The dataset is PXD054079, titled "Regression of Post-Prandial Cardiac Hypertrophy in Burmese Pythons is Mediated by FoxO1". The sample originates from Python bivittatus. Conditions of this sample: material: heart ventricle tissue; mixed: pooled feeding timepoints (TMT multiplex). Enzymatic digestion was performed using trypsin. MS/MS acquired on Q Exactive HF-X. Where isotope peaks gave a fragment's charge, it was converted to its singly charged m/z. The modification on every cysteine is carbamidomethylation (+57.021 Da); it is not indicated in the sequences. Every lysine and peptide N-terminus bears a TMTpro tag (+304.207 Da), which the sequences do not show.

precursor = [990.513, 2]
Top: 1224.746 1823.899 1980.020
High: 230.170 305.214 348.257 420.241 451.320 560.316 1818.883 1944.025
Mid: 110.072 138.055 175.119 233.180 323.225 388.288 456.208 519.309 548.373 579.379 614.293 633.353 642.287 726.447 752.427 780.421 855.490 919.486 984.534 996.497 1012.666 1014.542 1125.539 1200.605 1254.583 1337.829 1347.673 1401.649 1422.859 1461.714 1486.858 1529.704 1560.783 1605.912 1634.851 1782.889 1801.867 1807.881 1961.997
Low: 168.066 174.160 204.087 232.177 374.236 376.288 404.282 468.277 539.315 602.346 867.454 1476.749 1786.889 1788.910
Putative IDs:
#1 DVNFSEEEFQK 99%
PTMs: only the fixed ones
Molecular formula: C76[13C]14H136N16[15N]4O29
Bond coverage: 10 of 10
Source protein: RILP-like protein 1 (RILPL1, A0A9F5IHH4)
Order not fixed by the main ion series: none
Fragment assignments: 1980.020: parent, 451.320: y1, 420.241: b1, 305.214: cleaved tag, 1254.583: b8, 633.353: b3, 726.447: y3, 519.309: b2, 1200.605: y7, 579.379: y2, 1125.539: b7, 780.421: b4, 996.497: b6, 1529.704: b10, 1401.649: b9, 984.534: y5, 855.490: y4, 1461.714: y9, 752.427: a4, 1560.783: y10, 1347.673: y8, 867.454: b5